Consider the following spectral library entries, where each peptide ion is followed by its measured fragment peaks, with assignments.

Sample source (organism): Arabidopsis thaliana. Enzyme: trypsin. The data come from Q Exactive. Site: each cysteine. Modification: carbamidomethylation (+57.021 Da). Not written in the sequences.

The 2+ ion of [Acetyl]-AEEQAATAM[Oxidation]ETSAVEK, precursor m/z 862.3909
369.14 17
372.13 38 b(3)
375.22 11 y(3)
389.17 10
446.26 10 y(4)
458.18 4
482.19 4 b(4)-H2O
500.20 32 b(4)
533.30 15 y(5)
553.24 7 b(5)-H2O
555.32 3
571.24 62 b(5)
607.24 2
624.30 4
634.34 16 y(6)
642.28 15 b(6)
667.82 7 y(13)-H2O++
672.38 11
680.30 2
690.28 4
706.33 2
716.65 2
725.33 8
743.32 8 b(7)
763.39 16 y(7)
769.40 3
777.91 82
787.41 11
796.35 11 b(8)-H2O
800.90 5
809.90 66
821.41 3
825.46 7
829.91 14
834.43 5
843.44 14
846.42 11 y(8)-CH4SO
852.94 32
889.46 6
910.42 31 y(8)
917.46 23 y(9)-CH4SO
934.47 7
957.46 7
981.46 43 y(9)
1018.51 37 y(10)-CH4SO
1035.53 11
1070.54 10
1082.51 87 y(10)
1089.55 57 y(11)-CH4SO
1118.53 8
1135.54 12 y(11)-H2O
1153.55 100 y(11)
1160.59 49 y(12)-CH4SO
1164.57 24
1169.61 14
1206.57 8 y(12)-H2O
1224.58 71 y(12)
1268.67 13
1288.65 14 y(13)-CH4SO
1335.62 15 y(13)-NH3
1352.65 23 y(13)
1364.69 10
Assignment confidence: 99%

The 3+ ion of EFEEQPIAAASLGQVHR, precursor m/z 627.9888
282.19 8
345.22 7
369.14 8
388.16 13
411.26 6
424.26 4 internal PIAAA
447.26 3
469.78 5
505.28 10 y(10)++
517.20 6 b(4)-H2O
539.30 4 y(4)
570.31 13
596.33 34 y(5)
610.35 41 y(12)++
618.85 12
642.40 14
665.38 25 y(13)-H2O++
670.45 5
709.41 17 y(6)
796.45 49 y(7)
810.49 41
867.48 54 y(8)
897.52 24
938.52 49 y(9)
1009.56 100 y(10)
1026.56 47
1122.64 18 y(11)
1219.70 38 y(12)
Assignment confidence: 99%